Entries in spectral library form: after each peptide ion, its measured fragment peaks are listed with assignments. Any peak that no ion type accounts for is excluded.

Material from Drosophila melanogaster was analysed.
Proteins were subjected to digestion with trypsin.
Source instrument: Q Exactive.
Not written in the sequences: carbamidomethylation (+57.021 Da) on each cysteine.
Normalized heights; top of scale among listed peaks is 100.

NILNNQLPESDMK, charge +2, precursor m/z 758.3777
pic 101.0715 intensité 1 Imm-Q
pic 129.1024 intensité 5 y1-H2O
pic 130.0859 intensité 2 y1-NH3
pic 147.1122 intensité 6 y1
pic 200.1388 intensité 75 a2
pic 228.1337 intensité 43 b2
pic 243.1089 intensité 1 internal NQ
pic 278.1521 intensité 10 y2
pic 341.2179 intensité 15 b3
pic 342.1766 intensité 2 internal LNN
pic 357.1491 intensité 3 internal NNQ
pic 393.1798 intensité 1 y3
pic 429.1602 intensité 6 internal PESD
pic 470.2332 intensité 5 internal LNNQ
pic 480.2119 intensité 13 y4
pic 552.2775 intensité 2 b5-NH3
pic 569.3087 intensité 1 b5
pic 636.2971 intensité 3 y11-NH3++
pic 680.3311 intensité 4 b6-NH3
pic 688.2953 intensité 5 y6-H2O
pic 697.3619 intensité 3 b6
pic 706.3043 intensité 100 y6
pic 793.4166 intensité 3 b7-NH3
pic 801.3732 intensité 2 y7-H2O
pic 810.4396 intensité 2 b7
pic 819.3902 intensité 27 y7
pic 930.4218 intensité 6 y8-NH3
pic 947.4465 intensité 4 y8
pic 1044.4587 intensité 1 y9-NH3
pic 1061.4875 intensité 20 y9
pic 1158.5048 intensité 4 y10-NH3
pic 1175.5325 intensité 35 y10
pic 1271.5779 intensité 3 y11-NH3
pic 1288.6138 intensité 34 y11
How sure: 99%

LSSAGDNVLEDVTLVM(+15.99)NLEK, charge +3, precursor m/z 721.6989
pic 102.0557 intensité 13 Imm-E
pic 129.1021 intensité 22 y1-H2O
pic 130.0861 intensité 6 y1-NH3
pic 147.1128 intensité 12 y1
pic 173.1284 intensité 40 a2
pic 183.1131 intensité 9 b2-H2O
pic 201.1235 intensité 27 b2
pic 270.1445 intensité 23 b3-H2O
pic 276.1551 intensité 11 y2
pic 358.1633 intensité 13 internal LED
pic 503.2815 intensité 14 y4
pic 650.3151 intensité 34 y5
pic 685.3878 intensité 22 y6-CH4SO
pic 726.3384 intensité 13 b8-H2O
pic 727.3269 intensité 14 b8-NH3
pic 731.3752 intensité 6 y6-H2O
pic 732.3690 intensité 5 y6-NH3
pic 744.3523 intensité 38 b8
pic 749.3845 intensité 100 y6
pic 798.4701 intensité 7 y7-CH4SO
pic 862.4729 intensité 35 y7
pic 963.5175 intensité 50 y8
pic 1062.5764 intensité 5 y9
pic 1083.5071 intensité 5 b11-H2O
pic 1084.4814 intensité 5 b11-NH3
pic 1101.4932 intensité 13 b11
pic 1177.6072 intensité 8 y10
pic 1306.6379 intensité 9 y11
How sure: 99%